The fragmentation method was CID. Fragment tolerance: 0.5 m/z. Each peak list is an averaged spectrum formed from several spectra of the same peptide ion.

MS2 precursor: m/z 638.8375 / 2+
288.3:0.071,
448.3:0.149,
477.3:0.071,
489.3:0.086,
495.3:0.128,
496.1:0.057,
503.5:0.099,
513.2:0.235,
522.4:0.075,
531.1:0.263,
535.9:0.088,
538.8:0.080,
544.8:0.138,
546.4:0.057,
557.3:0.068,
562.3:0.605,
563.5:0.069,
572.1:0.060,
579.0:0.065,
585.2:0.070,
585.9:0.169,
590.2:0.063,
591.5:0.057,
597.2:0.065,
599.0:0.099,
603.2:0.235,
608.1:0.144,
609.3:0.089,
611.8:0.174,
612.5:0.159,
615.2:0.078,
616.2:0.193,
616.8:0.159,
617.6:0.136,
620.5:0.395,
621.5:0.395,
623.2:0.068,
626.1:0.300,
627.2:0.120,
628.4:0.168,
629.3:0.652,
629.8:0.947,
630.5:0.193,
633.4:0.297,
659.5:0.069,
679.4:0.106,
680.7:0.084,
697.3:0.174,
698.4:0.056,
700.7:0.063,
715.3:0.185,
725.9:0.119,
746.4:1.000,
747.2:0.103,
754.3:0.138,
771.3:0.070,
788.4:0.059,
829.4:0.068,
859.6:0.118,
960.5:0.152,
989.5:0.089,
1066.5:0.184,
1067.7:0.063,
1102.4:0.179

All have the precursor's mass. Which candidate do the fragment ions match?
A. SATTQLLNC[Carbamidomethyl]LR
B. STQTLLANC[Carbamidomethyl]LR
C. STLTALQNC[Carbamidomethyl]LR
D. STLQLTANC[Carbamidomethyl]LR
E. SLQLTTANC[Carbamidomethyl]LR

STQTLLANC[Carbamidomethyl]LR, labeled B. How many b and y ions does each candidate match? 9 for A, 13 for B, 8 for C, 9 for D and 9 for E.

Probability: 99%
What each peak is: 288.3 = y2, 448.3 = y3, 513.2 = b5-H2O, 531.1 = b5, 544.8 = y9(2+), 562.3 = y4, 615.2 = y5-H2O, 629.8 = precursor-H2O(2+), 633.4 = y5, 697.3 = b7-H2O, 715.3 = b7, 746.4 = y6, 829.4 = b8, 859.6 = y7, 960.5 = y8, 989.5 = b9, 1102.4 = b10